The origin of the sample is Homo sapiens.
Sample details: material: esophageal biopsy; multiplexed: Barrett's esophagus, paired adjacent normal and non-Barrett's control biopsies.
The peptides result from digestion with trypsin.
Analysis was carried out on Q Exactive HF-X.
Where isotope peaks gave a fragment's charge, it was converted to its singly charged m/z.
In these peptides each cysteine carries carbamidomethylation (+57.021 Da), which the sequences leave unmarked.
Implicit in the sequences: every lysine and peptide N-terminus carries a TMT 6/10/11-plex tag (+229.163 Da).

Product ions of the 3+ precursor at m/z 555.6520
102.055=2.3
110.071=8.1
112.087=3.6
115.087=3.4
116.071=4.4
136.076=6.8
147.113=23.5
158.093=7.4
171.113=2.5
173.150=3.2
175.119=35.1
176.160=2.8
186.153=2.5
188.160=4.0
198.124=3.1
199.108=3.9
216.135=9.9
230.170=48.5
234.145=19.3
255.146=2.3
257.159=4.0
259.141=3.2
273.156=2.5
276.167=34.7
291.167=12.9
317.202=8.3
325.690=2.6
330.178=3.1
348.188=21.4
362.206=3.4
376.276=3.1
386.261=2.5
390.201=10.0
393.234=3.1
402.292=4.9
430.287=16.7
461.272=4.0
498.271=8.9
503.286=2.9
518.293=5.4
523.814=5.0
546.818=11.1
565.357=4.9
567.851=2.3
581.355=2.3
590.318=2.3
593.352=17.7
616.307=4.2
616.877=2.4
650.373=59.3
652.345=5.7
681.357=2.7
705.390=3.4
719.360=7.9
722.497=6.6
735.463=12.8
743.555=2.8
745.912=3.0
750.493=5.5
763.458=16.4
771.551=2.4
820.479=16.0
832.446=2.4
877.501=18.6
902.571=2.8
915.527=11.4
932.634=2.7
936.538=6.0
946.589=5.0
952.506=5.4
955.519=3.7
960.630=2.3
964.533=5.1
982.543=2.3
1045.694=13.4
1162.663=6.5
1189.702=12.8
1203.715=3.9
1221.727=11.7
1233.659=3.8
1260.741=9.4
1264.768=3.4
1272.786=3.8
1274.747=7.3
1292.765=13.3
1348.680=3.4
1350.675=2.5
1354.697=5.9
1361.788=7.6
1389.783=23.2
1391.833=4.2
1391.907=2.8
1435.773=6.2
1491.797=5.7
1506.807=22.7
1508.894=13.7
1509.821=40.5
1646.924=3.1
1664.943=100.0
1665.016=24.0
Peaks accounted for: 175.12 [y1] | 276.17 [y2] | 946.59 [y6] | 1162.66 [y8] | 390.20 [b1] | 503.29 [b2] | 590.32 [b3] | 719.36 [b4] | 832.45 [b5] | 1189.70 [b6] | 1260.74 [b7] | 1389.78 [b8] | 158.09 [y1-NH3] | 259.14 [y2-NH3] | 362.21 [a1] | 1361.79 [a8] | 1664.94 [precursor] | 102.06 [imm(E)] | 112.09 [imm(R-NH3)] | 230.17 [whole tag]
Sequence: CISELKAETR
Probability: 99%
Monoisotopic mass: 1663.9333 Da; Explained intensity: 34%; Backbone bonds with an ion: 9 of 9; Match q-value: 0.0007; Species: Homo sapiens; Neutral mass: 1663.934 Da; Residues whose order the peaks leave open: none